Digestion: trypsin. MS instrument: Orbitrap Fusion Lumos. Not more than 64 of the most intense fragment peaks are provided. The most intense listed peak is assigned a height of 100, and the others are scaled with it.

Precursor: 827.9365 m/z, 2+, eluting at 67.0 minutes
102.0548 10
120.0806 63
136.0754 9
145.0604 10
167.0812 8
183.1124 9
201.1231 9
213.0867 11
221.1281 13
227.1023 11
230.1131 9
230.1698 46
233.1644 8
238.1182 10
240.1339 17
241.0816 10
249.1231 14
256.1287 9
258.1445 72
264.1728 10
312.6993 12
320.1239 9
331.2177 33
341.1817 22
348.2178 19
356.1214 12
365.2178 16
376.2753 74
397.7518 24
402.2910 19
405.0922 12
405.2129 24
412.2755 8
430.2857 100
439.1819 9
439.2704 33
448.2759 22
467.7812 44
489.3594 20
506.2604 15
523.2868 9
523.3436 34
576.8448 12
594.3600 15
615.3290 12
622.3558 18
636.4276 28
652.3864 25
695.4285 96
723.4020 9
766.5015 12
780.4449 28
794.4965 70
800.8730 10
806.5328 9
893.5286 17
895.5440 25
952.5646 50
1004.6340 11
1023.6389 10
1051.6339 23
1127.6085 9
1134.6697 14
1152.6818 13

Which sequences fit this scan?
[TMT6plex]-TVPPAVTGVTFLS[Phospho]G (confidence 0.99)

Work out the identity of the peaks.
120.0806	Imm-F
145.0604	y2-H3PO4+
183.1124	int VT-H2O
201.1231	int VT
221.1281	int TF-CO
230.1698	tag ion
249.1231	int TF
258.1445	y3-H3PO4+
331.2177	b1+
356.1214	y3+
365.2178	int VPPA
402.2910	a2+
405.2129	y4-H3PO4+
412.2755	b2-H2O+
430.2857	b2+
506.2604	y5-H3PO4+
523.2868	int PPAVTG
695.4285	b5+
766.5015	a6+
794.4965	b6+
895.5440	b7+
952.5646	b8+
1023.6389	a9+
1051.6339	b9+
1127.6085	y12-H3PO4+
1134.6697	b10-H2O+
1152.6818	b10+

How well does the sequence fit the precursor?
m/z calculated: 827.9364. Resulting error: +0.2 ppm.

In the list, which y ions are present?
y3.

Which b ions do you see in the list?
b1, b2, b5, b6, b7, b8, b9 and b10.